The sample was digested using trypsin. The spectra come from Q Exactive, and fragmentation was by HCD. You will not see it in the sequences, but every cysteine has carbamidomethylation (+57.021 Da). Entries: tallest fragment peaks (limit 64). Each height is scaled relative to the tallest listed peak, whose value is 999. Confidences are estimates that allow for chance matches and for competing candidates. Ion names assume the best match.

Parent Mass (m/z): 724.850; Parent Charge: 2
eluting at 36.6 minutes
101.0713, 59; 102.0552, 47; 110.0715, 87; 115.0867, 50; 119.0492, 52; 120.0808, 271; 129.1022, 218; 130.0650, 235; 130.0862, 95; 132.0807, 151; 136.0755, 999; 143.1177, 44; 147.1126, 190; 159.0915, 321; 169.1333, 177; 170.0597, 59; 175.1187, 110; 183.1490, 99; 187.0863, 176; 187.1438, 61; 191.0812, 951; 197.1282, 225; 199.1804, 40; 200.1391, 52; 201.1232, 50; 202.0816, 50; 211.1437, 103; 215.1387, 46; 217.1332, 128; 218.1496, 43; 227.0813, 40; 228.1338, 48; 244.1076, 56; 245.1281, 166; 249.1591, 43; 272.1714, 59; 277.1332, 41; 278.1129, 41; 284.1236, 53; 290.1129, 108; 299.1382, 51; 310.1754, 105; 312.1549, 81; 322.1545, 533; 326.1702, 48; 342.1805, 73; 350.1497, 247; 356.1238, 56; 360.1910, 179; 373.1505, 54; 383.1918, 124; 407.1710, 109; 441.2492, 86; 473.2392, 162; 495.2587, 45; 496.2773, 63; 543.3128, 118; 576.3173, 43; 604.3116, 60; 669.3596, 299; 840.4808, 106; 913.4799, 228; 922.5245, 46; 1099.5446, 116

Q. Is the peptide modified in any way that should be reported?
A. No reportable modification.

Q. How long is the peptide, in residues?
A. 11 residues.

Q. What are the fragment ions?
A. E immonium 102.06; F immonium 120.08; y1-H2O 129.10; y1-NH3 130.09; Y immonium 136.08; y1 147.11; W immonium 159.09; int(PV-CO) 169.13; int(PV) 197.13; int(PF-CO) 217.13; int(WG) 244.11; int(PF) 245.13; int(GEP) 284.12; y2 310.18; a2 322.15; int(PFP) 342.18; b2 350.15; int(PVY) 360.19; int(WGE) 373.15; b3 407.17; int(PFPV) 441.25; y3 473.24; int(PFPVY) 604.31; y5 669.36; y7 913.48; y9 1099.54

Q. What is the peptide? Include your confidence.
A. YWGEPFPVYYK
Conf.: very high

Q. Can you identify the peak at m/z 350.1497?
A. Assignment for m/z 350.1497: b2, i.e. the first 2 residues (YW), charge 1+.

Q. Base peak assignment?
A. m/z 136.0755 is labelled Y immonium, which refers to the immonium ion of tyrosine.

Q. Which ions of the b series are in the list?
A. b2 and b3.

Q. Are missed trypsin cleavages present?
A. None.